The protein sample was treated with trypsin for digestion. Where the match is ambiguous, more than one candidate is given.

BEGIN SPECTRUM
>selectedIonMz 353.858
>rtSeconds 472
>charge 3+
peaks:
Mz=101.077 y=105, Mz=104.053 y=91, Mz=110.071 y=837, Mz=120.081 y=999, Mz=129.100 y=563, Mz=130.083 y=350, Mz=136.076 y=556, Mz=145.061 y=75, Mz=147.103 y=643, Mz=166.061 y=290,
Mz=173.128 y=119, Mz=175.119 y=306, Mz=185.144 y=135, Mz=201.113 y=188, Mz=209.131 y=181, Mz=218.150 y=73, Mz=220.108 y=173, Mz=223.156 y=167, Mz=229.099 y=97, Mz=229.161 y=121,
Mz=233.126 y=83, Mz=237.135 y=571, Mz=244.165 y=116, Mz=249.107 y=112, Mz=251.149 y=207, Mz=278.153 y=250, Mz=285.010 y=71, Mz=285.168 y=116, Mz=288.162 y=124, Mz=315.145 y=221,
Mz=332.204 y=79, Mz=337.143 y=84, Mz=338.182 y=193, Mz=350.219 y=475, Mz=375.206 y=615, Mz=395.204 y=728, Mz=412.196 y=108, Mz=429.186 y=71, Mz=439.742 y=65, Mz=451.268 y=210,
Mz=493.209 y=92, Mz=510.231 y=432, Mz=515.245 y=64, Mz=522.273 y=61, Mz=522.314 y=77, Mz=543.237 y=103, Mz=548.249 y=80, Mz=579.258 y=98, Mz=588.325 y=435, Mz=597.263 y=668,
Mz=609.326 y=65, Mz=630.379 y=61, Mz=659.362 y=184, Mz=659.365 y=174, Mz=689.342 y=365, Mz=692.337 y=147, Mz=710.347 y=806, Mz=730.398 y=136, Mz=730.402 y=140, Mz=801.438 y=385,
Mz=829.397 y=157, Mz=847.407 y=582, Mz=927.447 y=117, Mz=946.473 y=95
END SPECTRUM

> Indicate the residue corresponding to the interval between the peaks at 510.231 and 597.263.
It works out to 87.032, which fits serine (S) (residue mass 87.032).

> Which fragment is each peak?
110.071 immonium H, 136.076 immonium Y, 175.119 y1, 332.204 b3-H2O, 338.182 y2, 350.219 b3, 395.204 y3, 493.209 y4-NH3, 510.231 y4, 579.258 y5-H2O, 597.263 y5, 692.337 y6-H2O, 710.347 y6, 829.397 y7-H2O, 847.407 y7, 946.473 y8

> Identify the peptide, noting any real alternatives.
LVHLSN(deam)GYR
Estimated confidence: confident

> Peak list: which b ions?
b3.

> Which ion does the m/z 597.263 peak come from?
m/z 597.263 is assigned as y5, that is, the last 5 residues (SNGYR), charge 1+.

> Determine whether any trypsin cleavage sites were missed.
No.

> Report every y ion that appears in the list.
y1, y2, y3, y4, y5, y6, y7 and y8.